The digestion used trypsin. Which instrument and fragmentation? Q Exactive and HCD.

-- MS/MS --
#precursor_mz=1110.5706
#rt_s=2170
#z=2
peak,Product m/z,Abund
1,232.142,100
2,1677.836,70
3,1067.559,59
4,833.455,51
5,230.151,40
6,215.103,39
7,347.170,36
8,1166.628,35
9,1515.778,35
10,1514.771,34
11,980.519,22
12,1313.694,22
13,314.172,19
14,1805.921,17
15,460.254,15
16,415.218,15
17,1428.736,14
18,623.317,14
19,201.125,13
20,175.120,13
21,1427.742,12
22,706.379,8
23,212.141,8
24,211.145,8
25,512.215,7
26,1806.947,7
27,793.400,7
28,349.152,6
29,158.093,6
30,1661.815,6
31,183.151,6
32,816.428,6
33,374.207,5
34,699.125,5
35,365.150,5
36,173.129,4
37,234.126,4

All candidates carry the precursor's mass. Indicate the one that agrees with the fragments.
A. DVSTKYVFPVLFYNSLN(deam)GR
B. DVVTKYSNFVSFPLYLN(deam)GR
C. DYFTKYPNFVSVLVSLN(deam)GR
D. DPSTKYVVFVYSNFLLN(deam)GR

Selected: B, DVVTKYSNFVSFPLYLN(deam)GR.

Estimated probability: 99%
Labelled peaks: 232.142 y2 | 1677.836 y14 | 1067.559 y9 | 833.455 y7 | 230.151 internal TK | 215.103 b2 | 347.170 y3 | 1166.628 y10 | 1515.778 y13 13C | 1514.771 y13 | 980.519 y8 | 1313.694 y11 | 314.172 b3 | 1805.921 y15 | 460.254 y4 | 415.218 b4 | 1428.736 y12 13C | 623.317 y5 | 201.125 internal VT | 175.120 y1 | 1427.742 y12 | 706.379 b6 | 212.141 internal TK-H2O | 211.145 internal PL | 512.215 internal YSNF | 793.400 b7 | 349.152 internal SNF | 158.093 y1-NH3 | 183.151 internal PL-CO | 816.428 y7-NH3 | 374.207 internal PLY | 365.150 internal YSN | 173.129 internal VT-CO